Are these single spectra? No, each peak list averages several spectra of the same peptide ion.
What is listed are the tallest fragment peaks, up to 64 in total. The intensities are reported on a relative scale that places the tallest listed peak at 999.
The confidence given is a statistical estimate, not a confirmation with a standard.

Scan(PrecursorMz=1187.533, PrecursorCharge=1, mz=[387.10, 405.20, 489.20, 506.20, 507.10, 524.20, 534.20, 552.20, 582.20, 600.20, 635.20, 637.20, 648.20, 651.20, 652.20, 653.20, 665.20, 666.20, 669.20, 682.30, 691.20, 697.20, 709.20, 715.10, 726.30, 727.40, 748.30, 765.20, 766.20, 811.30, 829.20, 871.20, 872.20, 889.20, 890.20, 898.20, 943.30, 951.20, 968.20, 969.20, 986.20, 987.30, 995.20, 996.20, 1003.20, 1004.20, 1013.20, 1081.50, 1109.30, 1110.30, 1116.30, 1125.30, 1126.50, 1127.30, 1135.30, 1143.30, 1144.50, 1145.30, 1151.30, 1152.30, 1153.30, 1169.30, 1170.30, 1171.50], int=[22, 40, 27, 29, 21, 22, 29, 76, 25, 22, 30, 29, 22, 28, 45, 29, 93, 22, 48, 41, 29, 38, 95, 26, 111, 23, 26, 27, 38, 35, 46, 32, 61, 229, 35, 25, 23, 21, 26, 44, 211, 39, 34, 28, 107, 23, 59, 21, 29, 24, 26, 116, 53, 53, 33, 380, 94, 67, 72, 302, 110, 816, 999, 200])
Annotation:
y6	726.30
y7	889.20
y8	1003.20
y6-NH3	709.20
y8-NH3	986.20
p-H2O	1169.30
p-NH3	1170.30
y6 isotope	727.40
y7 isotope	890.20
y8-NH3 isotope	987.30
y8 isotope	1004.20
Rank 1: AINYGYTDDR
How sure: 0.99
Explained intensity: 48%; Bond coverage: 3 of 9; Taxon: Escherichia coli; Order not shown by the fragments: A1-I2, G5-R10

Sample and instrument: The sample was obtained from Escherichia coli. MS2 fragmentation method: CID. The fragment scans are low resolution (about ±0.5 m/z).